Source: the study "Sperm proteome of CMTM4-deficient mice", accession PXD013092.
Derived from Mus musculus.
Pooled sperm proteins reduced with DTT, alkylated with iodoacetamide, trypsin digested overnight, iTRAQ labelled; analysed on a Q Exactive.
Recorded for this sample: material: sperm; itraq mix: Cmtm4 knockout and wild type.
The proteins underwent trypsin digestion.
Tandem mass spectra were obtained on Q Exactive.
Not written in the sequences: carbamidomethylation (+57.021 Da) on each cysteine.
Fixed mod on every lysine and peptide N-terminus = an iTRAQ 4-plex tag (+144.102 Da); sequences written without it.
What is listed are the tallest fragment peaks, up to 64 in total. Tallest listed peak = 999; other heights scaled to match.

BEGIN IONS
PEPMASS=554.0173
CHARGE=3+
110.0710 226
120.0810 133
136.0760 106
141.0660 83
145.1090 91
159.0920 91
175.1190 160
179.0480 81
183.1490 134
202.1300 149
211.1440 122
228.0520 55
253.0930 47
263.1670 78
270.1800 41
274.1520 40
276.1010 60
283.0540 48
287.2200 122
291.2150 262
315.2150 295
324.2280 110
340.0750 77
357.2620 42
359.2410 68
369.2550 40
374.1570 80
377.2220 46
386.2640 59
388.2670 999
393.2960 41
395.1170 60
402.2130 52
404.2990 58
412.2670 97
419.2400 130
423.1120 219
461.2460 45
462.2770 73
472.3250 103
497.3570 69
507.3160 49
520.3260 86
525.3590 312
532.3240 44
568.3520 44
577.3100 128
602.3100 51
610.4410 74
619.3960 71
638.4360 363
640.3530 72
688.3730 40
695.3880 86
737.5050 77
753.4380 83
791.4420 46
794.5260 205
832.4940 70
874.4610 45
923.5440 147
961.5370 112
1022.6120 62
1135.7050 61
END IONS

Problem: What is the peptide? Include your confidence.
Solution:
1. GIPILVGLLDHPK, probability 99%

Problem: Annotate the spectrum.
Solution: {"291.2150": "y1", "388.2670": "y2", "263.1670": "y3(2+)", "640.3530": "y4", "753.4380": "y5", "377.2220": "y5(2+)", "923.5440": "y7", "462.2770": "y7(2+)", "1022.6120": "y8", "568.3520": "y9(2+)", "202.1300": "b1", "315.2150": "b2", "412.2670": "b3", "638.4360": "b5", "737.5050": "b6", "794.5260": "b7", "507.3160": "y3-H2O", "287.2200": "a2", "610.4410": "a5", "183.1490": "int IP-CO", "211.1440": "int IP", "253.0930": "int DH", "270.1800": "int LVG", "324.2280": "int IPI", "110.0710": "imm. H", "145.1090": "whole tag"}

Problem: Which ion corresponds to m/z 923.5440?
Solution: m/z 923.5440, ion y7, the last 7 residues (GLLDHPK), charge 1+.

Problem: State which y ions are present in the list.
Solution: y1, y2, y3, y4, y5, y7, y8 and y9.